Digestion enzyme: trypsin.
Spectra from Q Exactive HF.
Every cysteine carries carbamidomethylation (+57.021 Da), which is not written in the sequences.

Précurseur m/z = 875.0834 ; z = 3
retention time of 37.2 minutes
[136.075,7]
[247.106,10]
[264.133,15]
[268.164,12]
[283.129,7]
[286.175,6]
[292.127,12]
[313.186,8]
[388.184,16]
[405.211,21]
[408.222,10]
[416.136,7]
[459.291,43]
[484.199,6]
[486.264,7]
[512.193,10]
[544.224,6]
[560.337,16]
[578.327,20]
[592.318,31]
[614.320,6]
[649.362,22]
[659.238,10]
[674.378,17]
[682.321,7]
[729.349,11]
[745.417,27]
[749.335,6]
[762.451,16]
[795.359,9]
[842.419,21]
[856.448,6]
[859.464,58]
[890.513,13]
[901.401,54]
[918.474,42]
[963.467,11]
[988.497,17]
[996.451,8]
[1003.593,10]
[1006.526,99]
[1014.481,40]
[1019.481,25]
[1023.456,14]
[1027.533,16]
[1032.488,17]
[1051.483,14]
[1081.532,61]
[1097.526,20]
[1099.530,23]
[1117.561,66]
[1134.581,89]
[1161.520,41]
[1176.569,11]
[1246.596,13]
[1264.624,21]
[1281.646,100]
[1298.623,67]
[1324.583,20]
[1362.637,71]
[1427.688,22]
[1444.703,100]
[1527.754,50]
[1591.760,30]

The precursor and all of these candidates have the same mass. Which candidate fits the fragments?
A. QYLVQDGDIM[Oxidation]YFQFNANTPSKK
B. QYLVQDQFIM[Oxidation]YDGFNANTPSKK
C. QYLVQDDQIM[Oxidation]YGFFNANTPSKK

Answer: A, QYLVQDGDIM[Oxidation]YFQFNANTPSKK. Matches (b and y ions) = 14 for A, 9 for B and 9 for C.

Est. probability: 99%
Matched peaks:
459.291 y4
560.337 y5
674.378 y6
745.417 y7
859.464 y8
1006.526 y9
1134.581 y10
1281.646 y11
1444.703 y12
1591.760 y13
996.451 y17++
292.127 b2
405.211 b3
1032.488 b9
842.419 y8-NH3
1117.561 y10-NH3
1264.624 y11-NH3
1427.688 y12-NH3
1527.754 y13-CH4SO
1051.483 y18-H2O++
388.184 b3-NH3
486.264 b4-H2O
614.320 b5-H2O
729.349 b6-H2O
901.401 b8-H2O
1014.481 b9-H2O
1161.520 b10-H2O
1324.583 b11-H2O
264.133 a2
313.186 internal-PSK
416.136 internal-QDGD
136.075 immonium Y